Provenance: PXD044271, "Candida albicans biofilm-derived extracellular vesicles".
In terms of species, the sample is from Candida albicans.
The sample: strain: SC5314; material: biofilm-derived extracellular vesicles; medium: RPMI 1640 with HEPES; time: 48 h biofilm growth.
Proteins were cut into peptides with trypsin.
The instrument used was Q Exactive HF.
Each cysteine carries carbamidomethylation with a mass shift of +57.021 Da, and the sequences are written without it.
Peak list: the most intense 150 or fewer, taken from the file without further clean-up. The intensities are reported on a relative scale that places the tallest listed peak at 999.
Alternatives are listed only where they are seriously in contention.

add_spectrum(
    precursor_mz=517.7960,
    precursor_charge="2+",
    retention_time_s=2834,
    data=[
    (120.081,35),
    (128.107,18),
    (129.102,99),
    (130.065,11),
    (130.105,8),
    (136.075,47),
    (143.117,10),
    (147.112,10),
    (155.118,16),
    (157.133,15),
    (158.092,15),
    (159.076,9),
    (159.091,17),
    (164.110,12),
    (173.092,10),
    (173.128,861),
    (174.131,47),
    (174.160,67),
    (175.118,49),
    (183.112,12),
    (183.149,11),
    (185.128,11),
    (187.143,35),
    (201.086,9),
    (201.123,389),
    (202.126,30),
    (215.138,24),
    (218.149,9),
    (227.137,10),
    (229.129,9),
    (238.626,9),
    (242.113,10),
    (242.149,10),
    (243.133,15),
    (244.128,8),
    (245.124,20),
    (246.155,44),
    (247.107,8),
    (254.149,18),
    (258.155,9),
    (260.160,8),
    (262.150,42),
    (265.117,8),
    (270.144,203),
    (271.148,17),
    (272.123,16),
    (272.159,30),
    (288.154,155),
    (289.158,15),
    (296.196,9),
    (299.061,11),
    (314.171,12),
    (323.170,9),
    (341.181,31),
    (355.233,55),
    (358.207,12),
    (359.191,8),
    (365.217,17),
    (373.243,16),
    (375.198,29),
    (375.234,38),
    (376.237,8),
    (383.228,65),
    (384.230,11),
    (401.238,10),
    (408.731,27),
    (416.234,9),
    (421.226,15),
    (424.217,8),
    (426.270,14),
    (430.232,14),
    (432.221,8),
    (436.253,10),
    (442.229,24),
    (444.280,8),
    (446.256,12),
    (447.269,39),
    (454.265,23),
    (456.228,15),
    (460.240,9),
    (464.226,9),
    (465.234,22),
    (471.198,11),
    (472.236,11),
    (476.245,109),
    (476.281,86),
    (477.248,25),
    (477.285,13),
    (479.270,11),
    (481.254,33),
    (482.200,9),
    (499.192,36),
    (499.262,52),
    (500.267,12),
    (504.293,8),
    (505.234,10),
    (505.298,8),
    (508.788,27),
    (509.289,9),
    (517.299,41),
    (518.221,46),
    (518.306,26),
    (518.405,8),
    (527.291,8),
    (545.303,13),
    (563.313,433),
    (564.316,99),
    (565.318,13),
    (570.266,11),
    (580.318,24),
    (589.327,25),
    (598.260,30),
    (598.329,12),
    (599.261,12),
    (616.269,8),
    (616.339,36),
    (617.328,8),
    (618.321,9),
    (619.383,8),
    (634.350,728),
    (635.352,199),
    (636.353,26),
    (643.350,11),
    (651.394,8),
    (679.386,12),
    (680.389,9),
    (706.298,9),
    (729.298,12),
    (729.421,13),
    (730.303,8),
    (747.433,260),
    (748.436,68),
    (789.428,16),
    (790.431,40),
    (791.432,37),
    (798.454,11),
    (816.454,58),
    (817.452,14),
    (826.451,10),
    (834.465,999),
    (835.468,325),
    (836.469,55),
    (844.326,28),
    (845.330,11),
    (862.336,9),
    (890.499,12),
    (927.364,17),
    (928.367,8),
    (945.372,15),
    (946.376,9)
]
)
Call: SLSLASTISR (confidence 99%)
Modifications: none | Theoretical neutral mass: 1033.5768 Da | Mass error: +0.7 ppm | Residues the ladder does not order: S1-L2
Ions assigned: int(LA-CO) at 157.133, y1-NH3 at 158.092, int(AS) at 159.076, a2 at 173.128, a2 13C at 174.131, y1 at 175.118, b2-H2O at 183.112, int(LA) at 185.128, int(TI-CO) at 187.143, b2 at 201.123, b2 13C at 202.126, int(TI) at 215.138, y2-NH3 at 245.124, int(SLA-H2O) at 254.149, a3 at 260.160, y2 at 262.150, b3-H2O at 270.144, b3-H2O 13C at 271.148, int(SLA) at 272.159, b3 at 288.154, b3 13C at 289.158, y3-NH3 at 358.207, int(SLAS) at 359.191, y7-H2O(2+) at 365.217, a4 at 373.243, y3 at 375.234, y3 13C at 376.237, b4-H2O at 383.228, b4-H2O 13C at 384.230, b4 at 401.238, y8-H2O(2+) at 408.731, b5-H2O at 454.265, y4 at 476.281, y4 13C at 477.285, prec-H2O(2+) at 508.788, prec-H2O(2+) 13C at 509.289, y5-H2O at 545.303, y5 at 563.313, y5 13C at 564.316, y5 13C2 at 565.318, y6-H2O at 616.339, y6-NH3 at 617.328, y6 at 634.350, y6 13C at 635.352, y6 13C2 at 636.353, y7-H2O at 729.421, y7 at 747.433, y7 13C at 748.436, y8-H2O at 816.454, y8-H2O 13C at 817.452, y8 at 834.465, y8 13C at 835.468, y8 13C2 at 836.469